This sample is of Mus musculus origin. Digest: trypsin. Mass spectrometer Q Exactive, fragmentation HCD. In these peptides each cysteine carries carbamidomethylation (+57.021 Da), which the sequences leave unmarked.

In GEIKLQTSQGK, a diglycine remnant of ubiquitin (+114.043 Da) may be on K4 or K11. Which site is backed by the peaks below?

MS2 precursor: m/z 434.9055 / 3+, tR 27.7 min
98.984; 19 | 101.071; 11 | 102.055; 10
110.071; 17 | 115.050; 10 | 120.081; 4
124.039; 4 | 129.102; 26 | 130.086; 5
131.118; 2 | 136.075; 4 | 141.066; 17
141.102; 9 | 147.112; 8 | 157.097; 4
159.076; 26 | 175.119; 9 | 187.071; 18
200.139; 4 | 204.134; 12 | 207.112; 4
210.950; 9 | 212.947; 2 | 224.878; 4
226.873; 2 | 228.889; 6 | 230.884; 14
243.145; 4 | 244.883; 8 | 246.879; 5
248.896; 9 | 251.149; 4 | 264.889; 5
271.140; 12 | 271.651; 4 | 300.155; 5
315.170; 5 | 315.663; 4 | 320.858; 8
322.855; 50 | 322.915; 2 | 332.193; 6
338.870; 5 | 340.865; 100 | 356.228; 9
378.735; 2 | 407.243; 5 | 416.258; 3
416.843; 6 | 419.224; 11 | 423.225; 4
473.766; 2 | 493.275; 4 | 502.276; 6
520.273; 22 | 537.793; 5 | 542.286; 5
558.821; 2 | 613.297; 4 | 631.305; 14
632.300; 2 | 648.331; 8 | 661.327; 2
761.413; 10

K4 is the modified position, so the peptide reads GEIK(gg)LQTSQGK. Agreement with y2 at 204.134, y4 at 419.224 and y5 at 520.273 is found for K4 but not for K11.

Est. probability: 0.99
Labelled peaks: 147.112 y1; 204.134 y2; 332.193 y3; 419.224 y4; 520.273 y5; 648.331 y6; 761.413 y7; 502.276 y8(2+); 558.821 y9(2+); 187.071 b2; 300.155 b3; 542.286 b4; 271.651 b4(2+); 129.102 y1-18; 130.086 y1-17; 315.170 y3-17; 631.305 y6-17; 315.663 y6-18(2+); 493.275 y8-18(2+); 159.076 a2; 101.071 imm Q; 102.055 imm E